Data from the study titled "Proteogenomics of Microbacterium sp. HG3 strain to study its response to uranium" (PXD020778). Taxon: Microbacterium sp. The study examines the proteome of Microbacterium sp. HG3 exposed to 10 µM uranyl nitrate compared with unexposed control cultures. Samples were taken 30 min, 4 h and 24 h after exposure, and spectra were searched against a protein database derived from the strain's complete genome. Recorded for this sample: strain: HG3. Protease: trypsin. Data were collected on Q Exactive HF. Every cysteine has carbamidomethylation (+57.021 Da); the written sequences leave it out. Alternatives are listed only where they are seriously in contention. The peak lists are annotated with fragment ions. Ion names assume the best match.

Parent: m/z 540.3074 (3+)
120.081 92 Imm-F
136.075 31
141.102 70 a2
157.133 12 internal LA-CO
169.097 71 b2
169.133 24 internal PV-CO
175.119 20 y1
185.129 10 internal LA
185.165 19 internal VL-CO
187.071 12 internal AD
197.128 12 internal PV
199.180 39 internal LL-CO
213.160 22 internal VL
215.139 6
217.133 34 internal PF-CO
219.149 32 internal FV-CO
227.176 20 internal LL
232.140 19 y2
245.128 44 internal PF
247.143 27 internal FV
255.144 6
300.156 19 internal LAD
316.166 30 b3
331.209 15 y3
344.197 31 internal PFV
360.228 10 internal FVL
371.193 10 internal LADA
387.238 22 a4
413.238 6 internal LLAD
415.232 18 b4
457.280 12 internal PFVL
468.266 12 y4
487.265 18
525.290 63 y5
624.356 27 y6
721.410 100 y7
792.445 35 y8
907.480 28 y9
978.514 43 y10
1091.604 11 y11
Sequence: APFVLLADAPVGHVGR
ID confidence: 99%
Modified residues: none; Mass error: +0.8 ppm; Cleavages seen: 14 of 15; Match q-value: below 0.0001; Measured neutral mass: 1617.900 Da